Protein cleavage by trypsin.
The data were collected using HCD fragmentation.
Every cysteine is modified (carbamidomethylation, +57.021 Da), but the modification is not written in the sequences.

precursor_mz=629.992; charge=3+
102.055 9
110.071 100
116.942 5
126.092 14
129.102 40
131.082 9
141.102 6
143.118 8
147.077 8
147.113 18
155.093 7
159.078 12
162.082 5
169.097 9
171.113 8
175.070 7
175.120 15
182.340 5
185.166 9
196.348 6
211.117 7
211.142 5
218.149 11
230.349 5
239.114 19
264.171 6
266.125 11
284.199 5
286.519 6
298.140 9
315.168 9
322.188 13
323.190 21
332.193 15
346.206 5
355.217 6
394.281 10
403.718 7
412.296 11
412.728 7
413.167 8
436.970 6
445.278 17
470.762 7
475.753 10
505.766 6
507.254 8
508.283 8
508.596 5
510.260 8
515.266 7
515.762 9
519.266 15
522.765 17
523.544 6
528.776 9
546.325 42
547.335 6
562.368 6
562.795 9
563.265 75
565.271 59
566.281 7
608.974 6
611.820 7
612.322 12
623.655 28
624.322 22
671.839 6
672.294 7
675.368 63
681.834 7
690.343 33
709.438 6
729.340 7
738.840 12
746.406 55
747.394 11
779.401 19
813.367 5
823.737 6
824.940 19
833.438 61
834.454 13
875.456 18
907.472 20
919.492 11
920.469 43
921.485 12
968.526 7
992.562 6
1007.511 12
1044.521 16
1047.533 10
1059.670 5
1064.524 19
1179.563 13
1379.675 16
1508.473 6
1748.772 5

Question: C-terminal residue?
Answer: Lysine, i.e. K.

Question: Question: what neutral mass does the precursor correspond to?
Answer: 1886.954 Da, obtained as 3 × (m/z − 1.00728).

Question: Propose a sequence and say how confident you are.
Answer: (carb)-KKLPAENGSSSAETLNAK (high, 90%)

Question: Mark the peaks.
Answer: E immonium (102.055), y1-H2O (129.102), y1 (147.113), y2 (218.149), int PAE (298.140), y3-NH3 (315.168), y3 (332.193), y4 (445.278), b9-H2O++ (475.753), y5 (546.325), b11-H2O++ (562.795), p-NH3+++ (624.322), b13++ (671.839), y6 (675.368), y7 (746.406), y8 (833.438), y9 (920.469), b9 (968.526), y10 (1007.511), y11 (1064.524)

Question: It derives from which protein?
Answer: Myosin light chain kinase, smooth muscle (MYLK, Q15746), residues 989 to 1006.